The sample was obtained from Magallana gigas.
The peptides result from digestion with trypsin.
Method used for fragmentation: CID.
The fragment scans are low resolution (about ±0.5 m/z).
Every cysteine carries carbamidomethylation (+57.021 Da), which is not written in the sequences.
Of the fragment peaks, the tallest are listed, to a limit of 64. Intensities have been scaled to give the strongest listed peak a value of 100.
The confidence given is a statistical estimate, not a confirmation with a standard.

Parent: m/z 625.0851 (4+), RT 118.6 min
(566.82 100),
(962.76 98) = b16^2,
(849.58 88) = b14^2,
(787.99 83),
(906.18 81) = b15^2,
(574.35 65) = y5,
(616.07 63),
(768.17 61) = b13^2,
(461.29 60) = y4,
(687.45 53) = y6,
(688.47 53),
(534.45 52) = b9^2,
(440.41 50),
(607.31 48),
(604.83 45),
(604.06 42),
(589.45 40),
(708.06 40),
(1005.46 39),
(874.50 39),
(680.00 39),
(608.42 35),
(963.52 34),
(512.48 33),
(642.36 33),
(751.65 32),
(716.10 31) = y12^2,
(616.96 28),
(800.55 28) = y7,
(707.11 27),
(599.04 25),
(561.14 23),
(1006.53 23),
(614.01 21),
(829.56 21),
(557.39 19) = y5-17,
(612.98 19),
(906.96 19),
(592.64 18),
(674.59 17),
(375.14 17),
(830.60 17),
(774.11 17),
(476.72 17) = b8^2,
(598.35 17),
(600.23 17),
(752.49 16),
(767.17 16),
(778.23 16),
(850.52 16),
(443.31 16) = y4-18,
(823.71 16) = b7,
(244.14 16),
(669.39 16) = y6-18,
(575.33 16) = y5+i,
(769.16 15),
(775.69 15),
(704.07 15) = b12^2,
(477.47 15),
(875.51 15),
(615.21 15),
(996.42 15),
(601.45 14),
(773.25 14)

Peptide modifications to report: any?
No modification to report.

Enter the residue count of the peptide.
21 residues in total.

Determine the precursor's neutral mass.
The m/z less the proton mass (1.00728), all multiplied by 4, is 2496.311 Da.

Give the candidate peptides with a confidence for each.
FIHLLQAEDPNQQYLILNTAR - high

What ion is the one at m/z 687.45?
m/z 687.45 = y6; the last 6 residues (ILNTAR), charge 1+.